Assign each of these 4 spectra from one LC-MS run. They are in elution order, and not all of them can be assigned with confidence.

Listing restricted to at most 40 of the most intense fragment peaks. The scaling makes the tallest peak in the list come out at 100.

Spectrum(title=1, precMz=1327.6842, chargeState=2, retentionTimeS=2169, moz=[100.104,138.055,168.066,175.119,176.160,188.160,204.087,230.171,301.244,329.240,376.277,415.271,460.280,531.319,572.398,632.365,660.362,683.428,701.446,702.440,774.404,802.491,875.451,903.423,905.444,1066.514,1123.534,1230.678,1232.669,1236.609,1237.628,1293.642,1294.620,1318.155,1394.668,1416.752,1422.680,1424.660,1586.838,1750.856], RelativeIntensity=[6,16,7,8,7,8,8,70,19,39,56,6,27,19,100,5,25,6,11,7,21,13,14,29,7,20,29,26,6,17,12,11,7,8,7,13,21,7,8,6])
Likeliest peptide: (+229.16)-VMAENEYGIGEPTETTEPVK(+229.16) isolated at M+2
Match probability: 0.99
Lower-ranked matches: nothing close
Calculated mass: 2651.3406 Da | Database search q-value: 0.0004 | Protein match: Titin (TTN, Q8WZ42) | Order taken from the database: P12-T15, P18-V19
Peak annotations:
y1: 376.277
y3: 572.398
y4: 701.446
y5: 802.491
y9: 1230.678
y11: 1416.752
y13: 1586.838
y14++: 875.451
b1: 329.240
b2: 460.280
b3: 531.319
b4: 660.362
b5: 774.404
b7: 1066.514
b8: 1123.534
b9: 1236.609
b10: 1293.642
b11: 1422.680
y4-H2O: 683.428
a1: 301.244
a4: 632.365
p-NH3++: 1318.155
whole tag: 230.171

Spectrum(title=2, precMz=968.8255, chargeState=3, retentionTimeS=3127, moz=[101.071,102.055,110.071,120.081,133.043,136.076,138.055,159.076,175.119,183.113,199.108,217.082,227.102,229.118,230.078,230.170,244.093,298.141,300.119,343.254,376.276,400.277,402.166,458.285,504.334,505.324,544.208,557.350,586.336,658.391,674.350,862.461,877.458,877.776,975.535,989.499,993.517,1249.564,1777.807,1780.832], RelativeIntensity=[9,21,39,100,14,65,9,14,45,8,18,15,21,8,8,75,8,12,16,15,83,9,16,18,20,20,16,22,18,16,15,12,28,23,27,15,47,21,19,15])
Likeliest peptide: (+229.16)-DDTIM(+15.99)ATESEVTAFAVLDQDQK(+229.16) isolated at M+3
Match probability: 0.60
Lower-ranked matches: another sequence or form (0.40)
Peak annotations:
y1: 376.276
y2: 504.334
y5: 862.461
y6: 975.535
b4: 674.350
immonium Q: 101.071
immonium E: 102.055
immonium F: 120.081
whole tag: 230.170

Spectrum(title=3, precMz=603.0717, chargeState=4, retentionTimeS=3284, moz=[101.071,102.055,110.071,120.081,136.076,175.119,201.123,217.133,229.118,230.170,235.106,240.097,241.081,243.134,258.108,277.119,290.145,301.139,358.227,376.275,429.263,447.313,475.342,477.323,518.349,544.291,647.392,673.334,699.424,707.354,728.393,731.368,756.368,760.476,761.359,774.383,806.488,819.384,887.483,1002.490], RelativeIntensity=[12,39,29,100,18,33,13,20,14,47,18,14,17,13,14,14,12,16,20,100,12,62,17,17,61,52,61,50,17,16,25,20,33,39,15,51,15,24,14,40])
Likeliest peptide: (+229.16)-QADETLDFEEQILEAAK(+229.16) isolated at M+1
Match probability: 0.98
Lower-ranked matches: nothing close
Calculated mass: 2407.2524 Da | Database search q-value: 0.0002 | Protein match: Talin-2 (TLN2, Q9Y4G6) | Order taken from the database: L6-D7, F8-I12
Peak annotations:
y1: 376.275
y2: 447.313
y3: 518.349
y4: 647.392
y5: 760.476
b1: 358.227
b2: 429.263
b3: 544.291
b4: 673.334
b5: 774.383
b7: 1002.490
b5-H2O: 756.368
internal LD-CO: 201.123
internal LD: 229.118
internal EQ-H2O: 240.097
internal LE: 243.134
internal EQ: 258.108
internal FE: 277.119
immonium Q: 101.071
immonium E: 102.055
immonium F: 120.081
whole tag: 230.170

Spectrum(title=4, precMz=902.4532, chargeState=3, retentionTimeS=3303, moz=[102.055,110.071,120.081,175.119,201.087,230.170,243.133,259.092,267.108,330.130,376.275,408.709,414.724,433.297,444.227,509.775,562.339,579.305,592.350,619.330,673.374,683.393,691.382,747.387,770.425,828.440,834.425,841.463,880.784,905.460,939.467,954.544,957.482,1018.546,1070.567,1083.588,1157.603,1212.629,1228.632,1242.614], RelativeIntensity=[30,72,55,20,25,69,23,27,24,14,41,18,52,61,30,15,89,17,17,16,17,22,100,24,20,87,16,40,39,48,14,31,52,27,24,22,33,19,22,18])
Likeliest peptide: (+229.16)-M(+15.99)ELQSALEEAEASLEHEEGK(+229.16) isolated at M+1
Match probability: 0.99
Lower-ranked matches: nothing close
Calculated mass: 2703.3315 Da | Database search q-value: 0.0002 | Protein match: Myosin-7 (MYH7, P12883) | Order taken from the database: M1-L3, E8-E11
Peak annotations:
y1: 376.275
y2: 433.297
y3: 562.339
y4: 691.382
y5: 828.440
y5++: 414.724
y6: 957.482
y7: 1070.567
y8: 1157.603
y8++: 579.305
y9: 1228.632
b3: 619.330
b4: 747.387
b5: 834.425
b6: 905.460
b7: 1018.546
y4-H2O: 673.374
y6-H2O: 939.467
b4-CH4SO: 683.393
b5-CH4SO: 770.425
b6-CH4SO: 841.463
b7-CH4SO: 954.544
b8-CH4SO: 1083.588
b9-CH4SO: 1212.629
p-CH4SO+++: 880.784
internal EA: 201.087
internal EL: 243.133
internal EE: 259.092
internal EH: 267.108
internal EEA: 330.130
immonium E: 102.055
immonium H: 110.071
whole tag: 230.170

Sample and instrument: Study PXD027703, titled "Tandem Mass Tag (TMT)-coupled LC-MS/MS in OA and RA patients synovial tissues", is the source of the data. Sample organism: Homo sapiens. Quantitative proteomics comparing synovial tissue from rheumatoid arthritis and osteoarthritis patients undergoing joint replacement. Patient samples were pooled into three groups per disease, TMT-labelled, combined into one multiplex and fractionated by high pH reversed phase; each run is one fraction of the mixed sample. Synovial tissue lysed in SDT buffer (SDS, Tris, DTT), trypsin digestion, TMT labelling, high pH reversed-phase fractionation into fractions, LC-MS/MS on Q Exactive. Sample details: run type: fraction series; material: synovial tissue; mixed groups: rheumatoid arthritis pools and osteoarthritis pools; extract: high pH reversed-phase peptide fraction. Digestion: trypsin. How were the spectra acquired? On Q Exactive, using HCD.